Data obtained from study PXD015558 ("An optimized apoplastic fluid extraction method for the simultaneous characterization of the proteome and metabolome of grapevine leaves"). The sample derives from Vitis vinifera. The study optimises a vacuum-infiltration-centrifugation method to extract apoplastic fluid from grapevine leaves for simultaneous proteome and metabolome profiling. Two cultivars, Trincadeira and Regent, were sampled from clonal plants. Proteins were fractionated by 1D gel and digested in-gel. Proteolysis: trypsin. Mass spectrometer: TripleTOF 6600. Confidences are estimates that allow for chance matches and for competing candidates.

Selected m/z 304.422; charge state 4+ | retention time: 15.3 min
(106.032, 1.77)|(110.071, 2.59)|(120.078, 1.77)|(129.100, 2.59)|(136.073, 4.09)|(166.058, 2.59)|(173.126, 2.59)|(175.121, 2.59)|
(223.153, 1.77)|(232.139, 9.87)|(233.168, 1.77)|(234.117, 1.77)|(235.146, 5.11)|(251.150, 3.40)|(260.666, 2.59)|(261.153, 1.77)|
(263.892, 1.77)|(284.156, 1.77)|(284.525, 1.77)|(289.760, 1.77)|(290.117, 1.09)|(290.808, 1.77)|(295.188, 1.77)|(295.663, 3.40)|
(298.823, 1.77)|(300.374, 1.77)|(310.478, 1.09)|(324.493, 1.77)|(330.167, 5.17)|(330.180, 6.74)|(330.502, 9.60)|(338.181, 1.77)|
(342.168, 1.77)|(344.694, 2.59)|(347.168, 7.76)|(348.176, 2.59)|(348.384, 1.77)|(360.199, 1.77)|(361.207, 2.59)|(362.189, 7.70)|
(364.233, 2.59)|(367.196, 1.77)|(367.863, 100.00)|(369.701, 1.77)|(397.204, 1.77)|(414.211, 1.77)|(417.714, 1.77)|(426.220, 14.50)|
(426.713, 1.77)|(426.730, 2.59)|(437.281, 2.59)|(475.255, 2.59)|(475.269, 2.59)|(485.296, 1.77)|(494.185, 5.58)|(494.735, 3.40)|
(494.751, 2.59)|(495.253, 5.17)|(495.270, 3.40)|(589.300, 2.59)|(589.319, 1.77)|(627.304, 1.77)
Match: LIHYVNKDGR, probability 0.99
Elemental formula: C54H87N17O15 | Calculated mass: 1213.6568 Da | Matched intensity: 62% | Bond coverage: 9 of 9 | Residues whose order the peaks leave open: none
Assignments:
* 367.863 = y9³⁺
* 426.220 = y7²⁺
* 232.139 = y2
* 347.168 = y3
* 362.189 = b6-NH3²⁺
* 330.167 = y8³⁺
* 136.073 = Y immonium
* 251.150 = internal-IH
* 110.071 = H immonium
* 175.121 = y1
* 344.694 = y6²⁺
* 348.176 = y3 13C
* 364.233 = b3
* 475.269 = y4
* 494.751 = y8²⁺
* 589.300 = y5
* 223.153 = internal-IH-CO
* 414.211 = internal-IHY
* 417.714 = y7-NH3²⁺